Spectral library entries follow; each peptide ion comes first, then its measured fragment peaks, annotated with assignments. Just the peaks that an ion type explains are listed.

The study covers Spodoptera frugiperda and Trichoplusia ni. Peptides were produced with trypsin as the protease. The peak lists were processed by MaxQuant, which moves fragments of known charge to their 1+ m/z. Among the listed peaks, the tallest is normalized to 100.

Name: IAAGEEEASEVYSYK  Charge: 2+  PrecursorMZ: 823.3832
MZ: 129.066 | int: 6.9 | ann: int AG
MZ: 136.077 | int: 7.3 | ann: immonium Y
MZ: 147.113 | int: 12.0 | ann: y1+
MZ: 157.134 | int: 50.3 | ann: a2+
MZ: 185.129 | int: 69.4 | ann: b2+
MZ: 187.071 | int: 12.0 | ann: int GE
MZ: 258.110 | int: 12.9 | ann: int AGE
MZ: 259.092 | int: 11.0 | ann: int EE
MZ: 397.209 | int: 33.1 | ann: y3+
MZ: 560.273 | int: 49.3 | ann: y4+
MZ: 659.333 | int: 12.8 | ann: y5+
MZ: 788.386 | int: 12.2 | ann: y6+
MZ: 875.415 | int: 47.3 | ann: y7+
MZ: 946.456 | int: 100.0 | ann: y8+
MZ: 1075.486 | int: 52.5 | ann: y9+
MZ: 1204.550 | int: 62.6 | ann: y10+
MZ: 1390.614 | int: 19.9 | ann: y12+
MZ: 1461.638 | int: 43.5 | ann: y13+
Conf.: firm

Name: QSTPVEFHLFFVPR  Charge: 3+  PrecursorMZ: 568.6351
MZ: 120.080 | int: 3.3 | ann: immonium F
MZ: 169.134 | int: 7.6 | ann: int PV-CO
MZ: 188.104 | int: 4.2 | ann: a2+
MZ: 197.128 | int: 5.1 | ann: int PV
MZ: 198.087 | int: 3.2 | ann: b2-H2O+
MZ: 216.098 | int: 6.9 | ann: b2+
MZ: 255.146 | int: 4.5 | ann: y2-NH3+
MZ: 272.172 | int: 7.8 | ann: y2+
MZ: 299.137 | int: 5.5 | ann: b3-H2O+
MZ: 326.172 | int: 6.7 | ann: int PVE
MZ: 371.240 | int: 4.8 | ann: y3+
MZ: 454.719 | int: 15.8 | ann: b8-H2O++
MZ: 518.309 | int: 28.1 | ann: y4+
MZ: 610.300 | int: 6.5 | ann: int PVEFH
MZ: 624.293 | int: 4.4 | ann: b6-H2O+
MZ: 665.376 | int: 100.0 | ann: y5+
MZ: 771.367 | int: 24.0 | ann: b7-H2O+
MZ: 778.460 | int: 61.1 | ann: y6+
MZ: 915.523 | int: 53.1 | ann: y7+
MZ: 1062.595 | int: 29.5 | ann: y8+
MZ: 1191.629 | int: 27.5 | ann: y9+
MZ: 1290.698 | int: 20.7 | ann: y10+
MZ: 1387.749 | int: 87.2 | ann: y11+
Conf.: firm

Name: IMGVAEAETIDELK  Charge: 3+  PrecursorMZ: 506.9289
MZ: 129.102 | int: 32.9 | ann: y1-H2O+
MZ: 147.113 | int: 23.2 | ann: y1+
MZ: 157.097 | int: 6.3 | ann: int GV
MZ: 173.092 | int: 11.1 | ann: int AE-CO
MZ: 187.144 | int: 10.8 | ann: int TI-CO
MZ: 201.087 | int: 39.5 | ann: int AE
MZ: 215.139 | int: 10.0 | ann: int TI
MZ: 217.081 | int: 10.1 | ann: int DE-CO
MZ: 217.137 | int: 46.9 | ann: a2+
MZ: 228.134 | int: 23.6 | ann: int GVA
MZ: 245.077 | int: 28.7 | ann: int DE
MZ: 245.133 | int: 12.2 | ann: b2+
MZ: 260.197 | int: 33.7 | ann: y2+
MZ: 272.125 | int: 6.5 | ann: int AEA
MZ: 288.137 | int: 12.4 | ann: int MGV
MZ: 302.154 | int: 21.9 | ann: b3+
MZ: 358.165 | int: 8.5 | ann: int IDE
MZ: 371.231 | int: 6.6 | ann: y3-H2O+
MZ: 373.230 | int: 7.9 | ann: a4+
MZ: 401.224 | int: 8.8 | ann: b4+
MZ: 504.268 | int: 100.0 | ann: y4+
MZ: 601.304 | int: 8.7 | ann: b6+
MZ: 617.350 | int: 43.1 | ann: y5+
MZ: 672.343 | int: 7.4 | ann: b7+
MZ: 718.402 | int: 95.6 | ann: y6+
MZ: 829.436 | int: 30.2 | ann: y7-H2O+
MZ: 847.445 | int: 33.4 | ann: y7+
MZ: 900.465 | int: 26.3 | ann: y8-H2O+
MZ: 1047.536 | int: 8.9 | ann: y9+
MZ: 1100.556 | int: 7.9 | ann: y10-H2O+
MZ: 1101.524 | int: 7.0 | ann: y10-NH3+
Conf.: firm

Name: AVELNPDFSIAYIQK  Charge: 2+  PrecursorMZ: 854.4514
MZ: 120.081 | int: 7.9 | ann: immonium F
MZ: 143.118 | int: 31.2 | ann: a2+
MZ: 171.113 | int: 49.3 | ann: b2+
MZ: 212.103 | int: 3.0 | ann: int NP
MZ: 213.088 | int: 4.5 | ann: int PD
MZ: 215.139 | int: 14.9 | ann: int EL-CO
MZ: 225.124 | int: 9.8 | ann: int EL-H2O
MZ: 228.134 | int: 3.3 | ann: int LN
MZ: 229.119 | int: 4.0 | ann: int VE
MZ: 242.150 | int: 3.1 | ann: int IQ
MZ: 243.135 | int: 3.0 | ann: int EL
MZ: 257.161 | int: 4.0 | ann: y2-H2O+
MZ: 258.145 | int: 9.6 | ann: y2-NH3+
MZ: 275.172 | int: 8.1 | ann: y2+
MZ: 300.155 | int: 48.0 | ann: b3+
MZ: 339.167 | int: 8.8 | ann: int ELN-H2O
MZ: 357.177 | int: 3.8 | ann: int ELN
MZ: 360.155 | int: 3.9 | ann: int PDF
MZ: 388.258 | int: 11.0 | ann: y3+
MZ: 413.242 | int: 3.0 | ann: b4+
MZ: 419.231 | int: 8.6 | ann: int FSIA
MZ: 447.188 | int: 7.2 | ann: int PDFS
MZ: 551.317 | int: 19.7 | ann: y4+
MZ: 591.313 | int: 10.4 | ann: y10++
MZ: 622.360 | int: 19.0 | ann: y5+
MZ: 631.306 | int: 16.3 | ann: int PDFSIA
MZ: 735.441 | int: 4.0 | ann: y6+
MZ: 822.469 | int: 8.5 | ann: y7+
MZ: 969.533 | int: 17.7 | ann: y8+
MZ: 1084.565 | int: 7.8 | ann: y9+
MZ: 1181.620 | int: 100.0 | ann: y10+
MZ: 1295.668 | int: 26.9 | ann: y11+
MZ: 1408.747 | int: 3.8 | ann: y12+
Conf.: firm

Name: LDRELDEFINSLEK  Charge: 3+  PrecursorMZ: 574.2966
MZ: 120.081 | int: 50.0 | ann: immonium F
MZ: 129.103 | int: 4.9 | ann: y1-H2O+
MZ: 147.112 | int: 6.2 | ann: y1+
MZ: 201.123 | int: 5.6 | ann: a2+
MZ: 202.084 | int: 4.1 | ann: int NS
MZ: 233.165 | int: 12.9 | ann: int FI-CO
MZ: 245.076 | int: 3.2 | ann: int DE
MZ: 258.145 | int: 6.7 | ann: y2-H2O+
MZ: 261.162 | int: 3.4 | ann: int FI
MZ: 276.155 | int: 12.8 | ann: y2+
MZ: 297.158 | int: 4.2 | ann: int INS-H2O
MZ: 315.167 | int: 4.8 | ann: int INS
MZ: 371.691 | int: 4.5 | ann: b6++
MZ: 389.239 | int: 10.7 | ann: y3+
MZ: 444.212 | int: 4.3 | ann: int NSLE
MZ: 476.271 | int: 16.6 | ann: y4+
MZ: 514.261 | int: 13.8 | ann: b4+
MZ: 590.316 | int: 76.4 | ann: y5+
MZ: 627.345 | int: 11.6 | ann: b5+
MZ: 703.399 | int: 66.7 | ann: y6+
MZ: 742.373 | int: 57.8 | ann: b6+
MZ: 843.417 | int: 5.6 | ann: a7+
MZ: 850.468 | int: 23.9 | ann: y7+
MZ: 871.417 | int: 100.0 | ann: b7+
MZ: 990.488 | int: 6.3 | ann: a8+
MZ: 1018.485 | int: 63.4 | ann: b8+
Conf.: firm

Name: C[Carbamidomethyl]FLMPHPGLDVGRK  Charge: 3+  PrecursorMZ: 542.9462
MZ: 120.081 | int: 7.6 | ann: immonium F
MZ: 129.102 | int: 21.0 | ann: y1-H2O+
MZ: 130.086 | int: 6.0 | ann: y1-NH3+
MZ: 133.043 | int: 7.1 | ann: a1+
MZ: 147.113 | int: 8.2 | ann: y1+
MZ: 207.124 | int: 13.5 | ann: int PH-CO
MZ: 235.119 | int: 36.8 | ann: int PH
MZ: 268.165 | int: 4.3 | ann: int PGL
MZ: 280.111 | int: 64.3 | ann: a2+
MZ: 308.106 | int: 19.9 | ann: b2+
MZ: 421.191 | int: 5.9 | ann: b3+
MZ: 421.248 | int: 18.3 | ann: y8++
MZ: 459.308 | int: 8.2 | ann: y4+
MZ: 744.436 | int: 7.5 | ann: y7+
MZ: 841.490 | int: 100.0 | ann: y8+
MZ: 978.544 | int: 17.6 | ann: y9+
MZ: 1075.603 | int: 49.5 | ann: y10+
MZ: 1206.640 | int: 29.0 | ann: y11+
MZ: 1319.737 | int: 44.4 | ann: y12+
Conf.: firm